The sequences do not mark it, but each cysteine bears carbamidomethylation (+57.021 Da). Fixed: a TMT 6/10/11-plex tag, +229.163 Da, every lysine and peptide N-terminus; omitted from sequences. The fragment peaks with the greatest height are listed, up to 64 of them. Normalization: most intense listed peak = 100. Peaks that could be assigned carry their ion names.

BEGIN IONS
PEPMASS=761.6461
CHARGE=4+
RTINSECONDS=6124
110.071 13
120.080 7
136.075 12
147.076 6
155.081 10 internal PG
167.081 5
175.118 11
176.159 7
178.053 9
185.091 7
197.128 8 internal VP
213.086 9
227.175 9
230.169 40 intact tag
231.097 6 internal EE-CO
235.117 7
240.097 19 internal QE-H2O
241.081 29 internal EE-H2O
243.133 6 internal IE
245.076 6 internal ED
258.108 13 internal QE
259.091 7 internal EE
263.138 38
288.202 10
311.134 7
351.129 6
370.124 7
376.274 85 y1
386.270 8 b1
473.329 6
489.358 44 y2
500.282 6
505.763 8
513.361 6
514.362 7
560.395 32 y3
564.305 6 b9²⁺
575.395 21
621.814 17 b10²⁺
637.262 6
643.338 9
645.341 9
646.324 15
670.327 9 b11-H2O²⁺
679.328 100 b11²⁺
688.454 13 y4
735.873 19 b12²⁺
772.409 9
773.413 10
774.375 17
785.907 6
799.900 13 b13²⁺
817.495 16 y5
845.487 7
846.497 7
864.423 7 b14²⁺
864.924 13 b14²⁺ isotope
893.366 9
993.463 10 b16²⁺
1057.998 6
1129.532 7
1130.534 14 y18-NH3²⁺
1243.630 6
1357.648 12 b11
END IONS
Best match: RVPGQGSSEDDLQEEEQIEQAIK
Confidence: confident, 99%
Mods: only the fixed ones | Matched intensity: 62% | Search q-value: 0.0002 | Source protein: Secretogranin-2 (SCG2, P13521) | Species: Homo sapiens | Neutral mass: 3042.555 Da

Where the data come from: organism=Homo sapiens. Sample conditions: strain: KKU-100; material: biliary tract cancer cells; extract: whole proteome. Enzymatic digestion was performed using trypsin. Instrument: Q Exactive.